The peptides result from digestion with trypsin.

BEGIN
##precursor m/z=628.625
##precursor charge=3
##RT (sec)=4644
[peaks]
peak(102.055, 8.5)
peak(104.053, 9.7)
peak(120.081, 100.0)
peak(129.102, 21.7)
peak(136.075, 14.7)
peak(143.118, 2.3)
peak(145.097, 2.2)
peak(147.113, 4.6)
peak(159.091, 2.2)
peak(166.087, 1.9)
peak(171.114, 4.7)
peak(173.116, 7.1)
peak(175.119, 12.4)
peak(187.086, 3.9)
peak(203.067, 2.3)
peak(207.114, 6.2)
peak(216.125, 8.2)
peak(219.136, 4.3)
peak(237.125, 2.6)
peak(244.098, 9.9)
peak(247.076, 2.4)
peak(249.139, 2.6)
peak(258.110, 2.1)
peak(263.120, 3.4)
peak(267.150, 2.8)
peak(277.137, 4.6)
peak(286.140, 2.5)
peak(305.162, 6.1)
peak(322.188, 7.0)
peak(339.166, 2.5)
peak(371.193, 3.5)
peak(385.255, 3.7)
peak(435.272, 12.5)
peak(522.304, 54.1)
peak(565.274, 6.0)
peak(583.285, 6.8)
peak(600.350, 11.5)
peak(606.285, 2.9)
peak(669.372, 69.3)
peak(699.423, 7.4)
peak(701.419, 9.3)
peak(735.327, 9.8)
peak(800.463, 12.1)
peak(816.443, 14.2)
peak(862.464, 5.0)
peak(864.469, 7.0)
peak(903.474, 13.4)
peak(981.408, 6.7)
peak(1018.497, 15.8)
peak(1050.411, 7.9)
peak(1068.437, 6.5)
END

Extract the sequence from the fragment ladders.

Precursor (3+) at m/z 628.625: neutral mass 1882.853 Da.

Beginning at water plus a proton (19.018), read the y ions from the C-terminus:
y1 175.119: +156.101 = R
y2 322.188: +147.069 = F
y3 435.272: +113.084 = L/I
y4 522.304: +87.032 = S
y5 669.372: +147.068 = F
y6 816.443: +147.071 = F
y7 903.474: +87.031 = S
y8 1018.497: +115.023 = D
Delta mass, final y ion to intact peptide (MH+): 865.36 = a gap that this step does not resolve

b fragments, read from the N-terminus, starting with one proton (1.007):
b ion 606.285: +605.278 = a gap that this step does not resolve
b ion 735.327: +129.042 = E
b ion 981.408: +246.081 = a gap, perhaps D + M
b ion 1068.437: +87.029 = S

Given the precursor mass, the b ion at 735.327 and the y ion at 1018.497 break bonds that are 131.04 apart: M

Putting the steps together: <605.278>EMDSFFSLFR. This is not a full sequence. Leu and Ile weigh the same, so both are written L.

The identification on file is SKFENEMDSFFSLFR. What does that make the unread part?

The gap of 605.278 is SKFEN, calculated 605.281.
The whole peptide comes to 1882.856 Da, against 1882.853 measured.

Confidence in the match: firm
Peaks accounted for:
immonium E	102.055
immonium M	104.053
immonium F	120.081
y1	175.119
DS internal	203.067
MD internal	247.076
y2-NH3	305.162
y2	322.188
y3	435.272
y4	522.304
b5	606.285
y5	669.372
b6	735.327
y6	816.443
y7	903.474
b8	981.408
y8	1018.497
b9-H2O	1050.411
b9	1068.437